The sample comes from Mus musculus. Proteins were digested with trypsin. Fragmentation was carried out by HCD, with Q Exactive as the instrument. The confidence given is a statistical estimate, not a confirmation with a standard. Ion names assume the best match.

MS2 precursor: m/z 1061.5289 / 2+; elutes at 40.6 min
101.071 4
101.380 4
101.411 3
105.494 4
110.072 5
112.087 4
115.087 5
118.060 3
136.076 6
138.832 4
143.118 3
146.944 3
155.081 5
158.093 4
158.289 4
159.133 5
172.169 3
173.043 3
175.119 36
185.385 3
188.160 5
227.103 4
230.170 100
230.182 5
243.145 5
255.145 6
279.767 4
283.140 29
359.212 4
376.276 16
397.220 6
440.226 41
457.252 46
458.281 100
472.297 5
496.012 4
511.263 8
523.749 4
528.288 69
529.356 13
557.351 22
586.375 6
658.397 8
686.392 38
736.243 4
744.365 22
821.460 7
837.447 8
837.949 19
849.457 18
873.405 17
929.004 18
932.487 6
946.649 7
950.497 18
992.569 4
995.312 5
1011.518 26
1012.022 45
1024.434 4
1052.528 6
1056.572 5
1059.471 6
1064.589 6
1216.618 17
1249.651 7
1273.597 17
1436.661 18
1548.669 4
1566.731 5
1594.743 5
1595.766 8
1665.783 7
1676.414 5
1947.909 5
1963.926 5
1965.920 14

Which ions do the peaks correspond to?
| m/z | ion |
|---|---|
| 175.12 | y(1) |
| 457.25 | y(4) |
| 528.29 | y(5) |
| 744.37 | y(7) |
| 873.41 | y(8) |
| 1059.47 | y(10) |
| 1273.60 | y(12) |
| 1436.66 | y(13) |
| 458.28 | b(1) |
| 557.35 | b(2) |
| 686.39 | b(3) |
| 849.46 | b(4) |
| 950.50 | b(5) |
| 1249.65 | b(8) |
| 158.09 | y(1)-NH3 |
| 440.23 | y(4)-NH3 |
| 511.26 | y(5)-NH3 |
| 1548.67 | y(14)-NH3 |
| 932.49 | b(5)-H2O |
| 529.36 | a(2) |
| 658.40 | a(3) |
| 821.46 | a(4) |
| 1052.53 | p-H2O++ |
| 155.08 | int PG |
| 283.14 | int PGQ |
| 101.07 | immonium Q |
| 112.09 | immonium R-NH3 |
| 136.08 | immonium Y |
| 230.17 | whole tag |

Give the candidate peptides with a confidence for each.
(+229.16)-K(+100.02)VEYTLGEESEAPGQR
Reliability: 0.90